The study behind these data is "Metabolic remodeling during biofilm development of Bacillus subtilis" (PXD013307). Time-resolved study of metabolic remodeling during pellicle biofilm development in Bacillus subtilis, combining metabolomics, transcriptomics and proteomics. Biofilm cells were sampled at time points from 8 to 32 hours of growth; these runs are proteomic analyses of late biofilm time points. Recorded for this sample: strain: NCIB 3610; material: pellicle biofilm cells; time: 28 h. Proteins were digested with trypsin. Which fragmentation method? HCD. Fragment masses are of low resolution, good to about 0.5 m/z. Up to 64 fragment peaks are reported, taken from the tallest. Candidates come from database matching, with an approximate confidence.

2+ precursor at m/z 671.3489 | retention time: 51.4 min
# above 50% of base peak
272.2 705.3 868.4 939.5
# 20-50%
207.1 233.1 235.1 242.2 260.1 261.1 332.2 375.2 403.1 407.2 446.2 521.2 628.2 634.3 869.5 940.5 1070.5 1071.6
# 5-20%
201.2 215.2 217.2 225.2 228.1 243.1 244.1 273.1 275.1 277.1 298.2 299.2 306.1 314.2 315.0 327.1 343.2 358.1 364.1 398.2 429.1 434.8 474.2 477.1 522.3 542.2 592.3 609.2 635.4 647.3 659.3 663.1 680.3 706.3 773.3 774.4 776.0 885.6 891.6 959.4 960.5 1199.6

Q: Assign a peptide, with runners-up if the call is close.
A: AAEMAYALNFIK
Match probability: 99%

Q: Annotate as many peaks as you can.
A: 242.2 y2-H2O, 260.1 y2, 272.2 b3, 375.2 a4, 403.1 b4, 407.2 y3, 434.8 y7++, 446.2 a5, 474.2 b5, 521.2 y4, 522.3 y4 M+1, 609.2 a6, 634.3 y5, 635.4 y5 M+1, 680.3 a7, 705.3 y6, 706.3 y6 M+1, 868.4 y7, 869.5 y7 M+1, 939.5 y8, 940.5 y8 M+1, 1070.5 y9, 1071.6 y9 M+1, 1199.6 y10

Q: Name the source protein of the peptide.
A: Multidrug resistance ABC transporter ATP-binding/permease protein BmrA (bmrA, O06967), residues 451 to 462.